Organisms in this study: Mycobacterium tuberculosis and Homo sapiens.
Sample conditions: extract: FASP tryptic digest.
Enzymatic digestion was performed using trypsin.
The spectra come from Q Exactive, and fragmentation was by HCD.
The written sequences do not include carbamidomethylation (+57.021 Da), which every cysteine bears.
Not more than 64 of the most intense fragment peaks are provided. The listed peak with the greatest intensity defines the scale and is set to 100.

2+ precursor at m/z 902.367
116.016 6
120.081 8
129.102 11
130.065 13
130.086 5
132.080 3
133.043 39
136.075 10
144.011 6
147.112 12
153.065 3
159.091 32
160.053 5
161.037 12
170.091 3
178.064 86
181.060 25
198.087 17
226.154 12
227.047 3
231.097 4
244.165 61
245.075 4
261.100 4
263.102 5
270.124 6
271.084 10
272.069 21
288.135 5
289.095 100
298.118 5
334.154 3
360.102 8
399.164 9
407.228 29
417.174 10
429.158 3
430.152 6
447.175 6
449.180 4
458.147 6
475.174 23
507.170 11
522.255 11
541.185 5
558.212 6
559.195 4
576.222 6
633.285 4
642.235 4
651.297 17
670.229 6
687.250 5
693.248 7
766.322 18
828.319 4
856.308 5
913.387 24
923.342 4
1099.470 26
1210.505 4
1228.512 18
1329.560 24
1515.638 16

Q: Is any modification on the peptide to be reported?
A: None.

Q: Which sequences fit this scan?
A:
1) CQWTEWFDEDYPK	secure, 99%

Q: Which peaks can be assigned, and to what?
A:
imm. F: 120.081
y1-H2O: 129.102
y1-NH3: 130.086
a1: 133.043
imm. Y: 136.075
y1: 147.112
imm. W: 159.091
y2-H2O: 226.154
TE internal: 231.097
y2: 244.165
DE internal: 245.075
a2: 261.100
FD internal: 263.102
WT-H2O internal: 270.124
b2-H2O: 271.084
b2-NH3: 272.069
WT internal: 288.135
b2: 289.095
WF internal: 334.154
DED internal: 360.102
WTE-H2O internal: 399.164
y3: 407.228
WTE internal: 417.174
a3: 447.175
WFD internal: 449.180
b3-NH3: 458.147
b3: 475.174
FDED internal: 507.170
y4: 522.255
b4-H2O: 558.212
b4-NH3: 559.195
b4: 576.222
y5-H2O: 633.285
y5: 651.297
b5-H2O: 687.250
y6: 766.322
y7: 913.387
y8: 1099.470
y9-H2O: 1210.505
y9: 1228.512
y10: 1329.560
y11: 1515.638

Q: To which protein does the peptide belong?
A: Mucin-5B (MUC5B, Q9HC84, Homo sapiens), residues 1507 to 1519.